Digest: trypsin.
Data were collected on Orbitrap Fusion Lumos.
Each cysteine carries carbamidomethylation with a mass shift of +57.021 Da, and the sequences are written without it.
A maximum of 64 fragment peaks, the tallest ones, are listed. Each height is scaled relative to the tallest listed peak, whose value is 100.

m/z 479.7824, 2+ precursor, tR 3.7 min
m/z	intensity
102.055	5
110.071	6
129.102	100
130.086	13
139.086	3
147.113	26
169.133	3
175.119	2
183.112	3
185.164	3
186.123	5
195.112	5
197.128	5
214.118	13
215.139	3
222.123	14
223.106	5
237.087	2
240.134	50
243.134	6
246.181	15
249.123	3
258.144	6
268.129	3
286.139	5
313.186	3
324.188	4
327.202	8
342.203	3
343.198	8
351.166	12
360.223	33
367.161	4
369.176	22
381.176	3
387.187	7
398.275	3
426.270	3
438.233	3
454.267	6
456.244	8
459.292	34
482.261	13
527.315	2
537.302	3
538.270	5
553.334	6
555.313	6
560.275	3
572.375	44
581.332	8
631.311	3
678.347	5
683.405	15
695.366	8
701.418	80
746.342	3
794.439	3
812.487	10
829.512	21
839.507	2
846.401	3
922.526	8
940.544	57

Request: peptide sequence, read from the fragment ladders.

Precursor at m/z 479.7824 and 2+, hence neutral mass 957.550 Da.

y-ion ladder, read starting at the C-terminus, from H2O plus a proton (19.018):
y1 147.113: +128.095 = K
y2 246.181: +99.068 = V
y3 360.223: +114.042 = N
y4 459.292: +99.069 = V
y5 572.375: +113.083 = L/I
y6 701.418: +129.043 = E
y7 829.512: +128.094 = K
Taking the last y ion from MH+ leaves 129.05 = E

b series, reading in from the N-terminus, initial value a proton (1.007):
b2 258.144: +257.137 = a gap that could be E + K, or R + T
b3 387.187: +129.043 = E

Calculated mass 957.549 Da; matched peptide EKELVNVK. Caveat: nothing in these steps tells L from I.

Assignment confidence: 99%
Fragment matches: 102.06 -> a1, 129.10 -> y1-H2O, 130.09 -> y1-NH3, 147.11 -> y1, 186.12 -> internal VN-CO, 214.12 -> internal VN, 215.14 -> internal EL-CO, 240.13 -> b2-H2O, 243.13 -> internal EL, 246.18 -> y2, 258.14 -> b2, 313.19 -> internal VNV, 324.19 -> internal ELV-H2O, 327.20 -> internal LVN, 342.20 -> internal ELV, 343.20 -> y3-NH3, 360.22 -> y3, 369.18 -> b3-H2O, 387.19 -> b3, 426.27 -> internal LVNV, 456.24 -> internal ELVN, 459.29 -> y4, 482.26 -> b4-H2O, 572.38 -> y5, 581.33 -> b5-H2O, 683.41 -> y6-H2O, 695.37 -> b6-H2O, 701.42 -> y6, 794.44 -> b7-H2O, 812.49 -> y7-NH3, 829.51 -> y7